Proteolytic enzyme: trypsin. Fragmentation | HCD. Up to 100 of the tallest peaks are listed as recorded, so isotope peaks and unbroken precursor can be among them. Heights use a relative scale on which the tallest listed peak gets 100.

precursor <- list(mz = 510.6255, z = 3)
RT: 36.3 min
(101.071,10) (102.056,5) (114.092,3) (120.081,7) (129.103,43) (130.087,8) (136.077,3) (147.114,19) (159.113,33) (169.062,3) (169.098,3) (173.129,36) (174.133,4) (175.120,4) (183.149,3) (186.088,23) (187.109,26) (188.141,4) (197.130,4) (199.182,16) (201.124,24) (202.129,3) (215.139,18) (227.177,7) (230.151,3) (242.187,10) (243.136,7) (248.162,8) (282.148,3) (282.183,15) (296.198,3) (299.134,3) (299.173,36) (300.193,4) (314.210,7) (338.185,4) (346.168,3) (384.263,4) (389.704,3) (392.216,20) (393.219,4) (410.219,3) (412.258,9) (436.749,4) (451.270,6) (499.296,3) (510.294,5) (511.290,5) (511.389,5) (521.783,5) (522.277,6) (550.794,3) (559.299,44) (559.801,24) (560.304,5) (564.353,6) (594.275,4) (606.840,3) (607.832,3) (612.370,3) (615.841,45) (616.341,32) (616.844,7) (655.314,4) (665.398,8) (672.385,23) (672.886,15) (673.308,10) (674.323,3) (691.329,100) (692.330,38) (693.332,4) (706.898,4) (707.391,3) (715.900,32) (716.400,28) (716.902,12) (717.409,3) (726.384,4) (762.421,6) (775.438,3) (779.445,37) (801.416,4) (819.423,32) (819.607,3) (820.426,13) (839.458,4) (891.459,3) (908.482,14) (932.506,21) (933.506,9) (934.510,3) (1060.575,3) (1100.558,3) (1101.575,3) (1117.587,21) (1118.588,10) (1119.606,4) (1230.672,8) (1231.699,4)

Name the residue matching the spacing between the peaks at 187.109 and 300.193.
The spacing comes out at 113.084. That corresponds to leucine or isoleucine (L/I), residue mass 113.084.

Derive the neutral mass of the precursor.
1528.855 Da, which is the difference m/z − 1.00728 multiplied by 3.

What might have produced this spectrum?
{"VSILGQLKPSDGSTK": 0.99}

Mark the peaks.
101.071 imm Q
129.103 y1-H2O+
130.087 y1-NH3+
147.114 y1+
159.113 a2+
169.098 b2-H2O+
173.129 internal SI-CO
174.133 internal SI-CO isotope
186.088 internal GQ
187.109 b2+
199.182 internal IL-CO
201.124 internal SI
202.129 internal SI isotope
227.177 internal IL
230.151 y2-H2O+
242.187 internal LK
248.162 y2+
282.183 b3-H2O+
296.198 internal SIL-H2O
299.173 internal LGQ
300.193 b3+
314.210 internal SIL
346.168 y7++
392.216 y4+
393.219 y4+ isotope
410.219 y8++
412.258 internal ILGQ
521.783 y10-H2O++
522.277 y10-NH3++
559.299 y11++
559.801 y11++ isotope
560.304 y11++ 2nd isotope
594.275 y6+
606.840 y12-H2O++
615.841 y12++
616.341 y12++ isotope
616.844 y12++ 2nd isotope
672.385 y13++
672.886 y13++ isotope
691.329 y7+
692.330 y7+ isotope
693.332 y7+ 2nd isotope
706.898 y14-H2O++
707.391 y14-NH3++
715.900 y14++
716.400 y14++ isotope
716.902 y14++ 2nd isotope
717.409 y14++ 3rd isotope
801.416 y8-H2O+
819.423 y8+
820.426 y8+ isotope
932.506 y9+
933.506 y9+ isotope
934.510 y9+ 2nd isotope
1060.575 y10+
1100.558 y11-NH3+
1117.587 y11+
1118.588 y11+ isotope
1230.672 y12+

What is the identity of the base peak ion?
m/z: 691.329 | Ion: y7+ | Description: the last 7 residues (PSDGSTK), charge 1+

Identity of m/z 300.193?
The ion b3+ gives the peak at m/z 300.193; it corresponds to the first 3 residues (VSI), charge 1+.

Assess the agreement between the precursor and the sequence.
Taking 510.6226 as the calculated m/z, the error equals +5.6 ppm.

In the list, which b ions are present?
b2 and b3.